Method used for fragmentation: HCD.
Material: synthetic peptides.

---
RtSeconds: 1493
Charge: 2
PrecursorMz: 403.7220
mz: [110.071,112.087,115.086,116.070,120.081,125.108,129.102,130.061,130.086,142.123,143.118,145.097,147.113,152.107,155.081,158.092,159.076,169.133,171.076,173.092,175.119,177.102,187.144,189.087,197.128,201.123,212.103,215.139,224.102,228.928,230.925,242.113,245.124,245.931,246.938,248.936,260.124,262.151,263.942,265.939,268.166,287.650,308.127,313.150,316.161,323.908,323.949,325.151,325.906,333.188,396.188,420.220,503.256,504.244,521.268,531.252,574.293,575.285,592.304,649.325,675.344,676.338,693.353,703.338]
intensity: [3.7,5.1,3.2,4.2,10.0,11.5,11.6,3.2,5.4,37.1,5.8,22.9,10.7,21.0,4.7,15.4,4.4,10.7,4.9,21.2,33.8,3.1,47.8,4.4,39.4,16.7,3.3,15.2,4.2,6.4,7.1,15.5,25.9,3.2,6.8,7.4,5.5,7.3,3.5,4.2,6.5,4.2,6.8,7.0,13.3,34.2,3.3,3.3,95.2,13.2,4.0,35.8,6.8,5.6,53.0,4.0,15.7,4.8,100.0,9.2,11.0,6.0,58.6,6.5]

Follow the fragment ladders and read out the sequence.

The 2+ precursor ion, m/z 403.7220, has neutral mass 805.429 Da.

In the y series, reading runs from the C-terminus and begins at water plus a proton (19.018):
y1 175.119: +156.101 = R
y2 262.151: +87.032 = S
y3 333.188: +71.037 = A
y4 420.220: +87.032 = S
y5 521.268: +101.048 = T
y6 592.304: +71.036 = A
y7 693.353: +101.049 = T
Whole peptide (MH+) minus the last y ion: 113.08 = L/I

Record: peptide LTATSASR, matched; mass 805.429 Da, calculated. Telling L from I takes more than these masses.

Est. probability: 99%
Assignments:
- y6, 592.304
- y7, 693.353
- y5, 521.268
- a2, 187.144
- b2-H2O, 197.128
- y4, 420.220
- y1, 175.119
- y2-NH3, 245.124
- TA-CO internal, 145.097
- TA internal, 173.092
- y6-H2O, 574.293
- ATS-H2O internal, 242.113
- y1-NH3, 158.092
- b2, 215.139
- y3-NH3, 316.161
- y3, 333.188
- y7-H2O, 675.344
- y2, 262.151
- y5-H2O, 503.256
- b3-H2O, 268.166
- y5-NH3, 504.244
- ATS internal, 260.124
- immonium R-NH3, 112.087
- TS-H2O internal, 171.076
- TA-H2O internal, 155.081
- TS internal, 189.087
- SA internal, 159.076
- y6-H2O^2+, 287.650